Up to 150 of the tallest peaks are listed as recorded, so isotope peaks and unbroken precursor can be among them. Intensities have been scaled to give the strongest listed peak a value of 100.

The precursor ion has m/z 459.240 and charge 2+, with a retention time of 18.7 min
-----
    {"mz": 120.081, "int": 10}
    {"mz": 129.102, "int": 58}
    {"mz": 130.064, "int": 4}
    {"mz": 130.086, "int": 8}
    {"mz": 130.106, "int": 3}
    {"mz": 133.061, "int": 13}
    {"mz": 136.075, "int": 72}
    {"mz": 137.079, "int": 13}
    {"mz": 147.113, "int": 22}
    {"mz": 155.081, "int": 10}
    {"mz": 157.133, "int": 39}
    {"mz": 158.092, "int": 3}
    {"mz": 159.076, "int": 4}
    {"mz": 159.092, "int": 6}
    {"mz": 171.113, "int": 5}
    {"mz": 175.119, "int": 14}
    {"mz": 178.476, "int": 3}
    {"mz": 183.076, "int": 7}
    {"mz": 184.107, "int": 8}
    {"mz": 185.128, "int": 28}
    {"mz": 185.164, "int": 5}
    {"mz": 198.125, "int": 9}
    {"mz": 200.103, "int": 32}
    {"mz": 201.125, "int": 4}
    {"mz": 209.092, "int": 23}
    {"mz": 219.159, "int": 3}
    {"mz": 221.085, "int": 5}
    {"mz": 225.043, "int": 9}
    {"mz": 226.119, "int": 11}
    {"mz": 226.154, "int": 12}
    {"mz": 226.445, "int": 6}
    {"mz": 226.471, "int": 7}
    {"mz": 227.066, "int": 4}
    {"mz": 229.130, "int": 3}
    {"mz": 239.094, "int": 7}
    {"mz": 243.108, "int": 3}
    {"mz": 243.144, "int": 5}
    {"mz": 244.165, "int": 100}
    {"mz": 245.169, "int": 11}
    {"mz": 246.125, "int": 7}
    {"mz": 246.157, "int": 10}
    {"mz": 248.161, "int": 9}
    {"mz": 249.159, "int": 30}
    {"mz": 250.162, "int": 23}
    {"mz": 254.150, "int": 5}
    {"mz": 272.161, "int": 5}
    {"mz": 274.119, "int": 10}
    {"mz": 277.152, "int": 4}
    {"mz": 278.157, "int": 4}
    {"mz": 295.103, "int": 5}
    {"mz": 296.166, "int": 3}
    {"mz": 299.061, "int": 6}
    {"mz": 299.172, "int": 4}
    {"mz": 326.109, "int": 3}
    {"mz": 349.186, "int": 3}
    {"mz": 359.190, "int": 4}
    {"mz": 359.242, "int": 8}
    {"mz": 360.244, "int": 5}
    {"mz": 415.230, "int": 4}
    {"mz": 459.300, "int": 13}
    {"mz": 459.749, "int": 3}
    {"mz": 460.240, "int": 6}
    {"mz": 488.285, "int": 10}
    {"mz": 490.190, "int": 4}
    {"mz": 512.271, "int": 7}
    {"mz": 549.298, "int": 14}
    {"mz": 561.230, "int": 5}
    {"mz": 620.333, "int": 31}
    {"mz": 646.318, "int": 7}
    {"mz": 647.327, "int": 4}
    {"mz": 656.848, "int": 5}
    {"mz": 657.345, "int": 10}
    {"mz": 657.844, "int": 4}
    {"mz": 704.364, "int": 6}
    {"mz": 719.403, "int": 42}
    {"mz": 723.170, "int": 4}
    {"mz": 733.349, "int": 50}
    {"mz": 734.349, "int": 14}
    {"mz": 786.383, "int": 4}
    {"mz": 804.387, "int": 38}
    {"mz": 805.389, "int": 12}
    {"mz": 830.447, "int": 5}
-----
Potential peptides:
* IASWTDPK - 99%
Modified residues: none; Calculated mass: 916.4654 Da; Matched intensity: 42%; Backbone bonds with an ion: 6 of 7; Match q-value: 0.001; Residues the ladder does not order: W4-T5
Matched peaks:
| m/z | ion |
|---|---|
| 147.113 | y1 |
| 244.165 | y2 |
| 359.190 | y3 |
| 646.318 | y5 |
| 733.349 | y6 |
| 804.387 | y7 |
| 185.128 | b2 |
| 272.161 | b3 |
| 129.102 | y1-18 |
| 130.086 | y1-17 |
| 226.154 | y2-18 |
| 786.383 | y7-18 |
| 254.150 | b3-18 |
| 157.133 | a2 |
| 490.190 | internal SWTD |
| 159.092 | imm. W |
| 130.106 | y1-18 13C |
| 245.169 | y2 13C |
| 647.327 | y5 13C |
| 734.349 | y6 13C |
| 805.389 | y7 13C |

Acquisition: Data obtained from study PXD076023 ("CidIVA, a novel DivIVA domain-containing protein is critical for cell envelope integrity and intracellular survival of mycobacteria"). enzyme=trypsin. The fragmentation method was HCD, and the measurements were made on orbitrap.